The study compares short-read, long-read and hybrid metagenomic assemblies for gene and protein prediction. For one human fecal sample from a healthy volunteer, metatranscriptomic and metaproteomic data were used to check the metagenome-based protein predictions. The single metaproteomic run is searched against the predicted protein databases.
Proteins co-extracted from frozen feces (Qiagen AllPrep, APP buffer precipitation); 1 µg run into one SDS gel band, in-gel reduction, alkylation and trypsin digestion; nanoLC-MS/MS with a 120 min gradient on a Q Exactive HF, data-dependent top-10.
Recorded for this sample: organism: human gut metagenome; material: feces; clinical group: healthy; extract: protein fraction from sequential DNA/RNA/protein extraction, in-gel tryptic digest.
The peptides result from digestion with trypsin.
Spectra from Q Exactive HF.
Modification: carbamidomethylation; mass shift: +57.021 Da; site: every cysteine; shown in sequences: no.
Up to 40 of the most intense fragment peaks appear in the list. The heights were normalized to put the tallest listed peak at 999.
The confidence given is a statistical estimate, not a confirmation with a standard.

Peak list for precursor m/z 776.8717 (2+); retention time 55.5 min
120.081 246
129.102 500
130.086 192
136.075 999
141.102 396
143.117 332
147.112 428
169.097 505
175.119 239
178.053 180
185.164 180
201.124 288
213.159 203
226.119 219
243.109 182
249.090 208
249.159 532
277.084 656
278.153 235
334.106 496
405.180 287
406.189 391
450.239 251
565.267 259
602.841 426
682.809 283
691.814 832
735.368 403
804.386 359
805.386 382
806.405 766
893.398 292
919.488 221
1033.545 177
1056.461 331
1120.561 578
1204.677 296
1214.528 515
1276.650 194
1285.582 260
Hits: {"M(ox)EGVSNIAGIDTAMK": "confident"}
Mass error: +1.0 ppm
Cleavages seen: 10 of 14
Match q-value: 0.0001
Observed mass: 1551.729 Da
Stretches of unproven order: M1-E2, S5-N6, G9-I10, T12-A13
What each peak is: 129.10 = y1-H2O, 130.09 = y1-NH3, 147.11 = y1, 249.09 = a2, 277.08 = b2, 278.15 = y2, 334.11 = b3, 450.24 = y4, 565.27 = y5, 735.37 = y7, 806.41 = y8, 919.49 = y9, 1120.56 = y11, 1276.65 = y13